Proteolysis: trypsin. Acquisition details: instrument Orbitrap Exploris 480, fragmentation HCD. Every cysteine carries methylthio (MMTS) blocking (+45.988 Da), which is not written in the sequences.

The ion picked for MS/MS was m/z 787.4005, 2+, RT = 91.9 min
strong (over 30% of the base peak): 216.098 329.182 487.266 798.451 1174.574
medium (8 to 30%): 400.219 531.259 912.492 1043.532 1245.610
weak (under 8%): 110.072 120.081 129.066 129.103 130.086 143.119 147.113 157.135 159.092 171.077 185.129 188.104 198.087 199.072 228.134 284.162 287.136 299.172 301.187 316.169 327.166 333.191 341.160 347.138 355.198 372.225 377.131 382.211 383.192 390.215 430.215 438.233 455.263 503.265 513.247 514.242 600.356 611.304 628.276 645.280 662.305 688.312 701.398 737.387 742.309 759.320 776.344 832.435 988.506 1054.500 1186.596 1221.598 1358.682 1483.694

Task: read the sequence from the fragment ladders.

Neutral precursor mass: 1572.786 Da, from m/z 787.4005 at charge 2+.

y series (read from the C-terminus; start 19.018, water plus a proton):
y1 147.113: +128.095 = K
y2 333.191: +186.078 = W
y3 390.215: +57.024 = G
y4 487.266: +97.051 = P
y5 600.356: +113.090 = L/I
y6 701.398: +101.042 = T
y7 798.451: +97.053 = P
y8 912.492: +114.041 = N
y9 1043.532: +131.040 = M
y10 1174.574: +131.042 = M
y11 1245.610: +71.036 = A
MH+ - last y ion: 328.18 = residues left unassigned

Start at 1.007 (a proton) and follow the b series from the N-terminus:
b2 216.098: +215.091 = maybe N + T, or Q + S; order not shown
b3 329.182: +113.084 = L/I
b4 400.219: +71.037 = A
b5 531.259: +131.040 = M
b6 662.305: +131.046 = M
b7 776.344: +114.039 = N

Combined: <gap 215.091>LAMMNPTLPGWK. These steps give only the mass of each gap. L is written for L/I.

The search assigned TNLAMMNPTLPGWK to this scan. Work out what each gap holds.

215.091: TN, 215.091 by calculation
The whole peptide comes to 1572.779 Da, against 1572.786 measured.

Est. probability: 99%
Peak annotations: 129.103 is y1-H2O, 130.086 is y1-NH3, 147.113 is y1, 157.135 is int LA-CO, 159.092 is imm. W, 185.129 is int LA, 188.104 is a2, 198.087 is b2-H2O, 199.072 is b2-NH3, 216.098 is b2, 228.134 is int NL, 299.172 is int NLA, 301.187 is a3, 316.169 is y2-NH3, 329.182 is b3, 333.191 is y2, 341.160 is int PGW, 372.225 is a4, 377.131 is int MMN, 382.211 is b4-H2O, 383.192 is b4-NH3, 390.215 is y3, 400.219 is b4, 430.215 is int NLAM, 487.266 is y4, 503.265 is a5, 513.247 is b5-H2O, 531.259 is b5, 600.356 is y5, 662.305 is b6, 701.398 is y6, 759.320 is b7-NH3, 776.344 is b7, 798.451 is y7, 912.492 is y8, 1043.532 is y9, 1174.574 is y10, 1245.610 is y11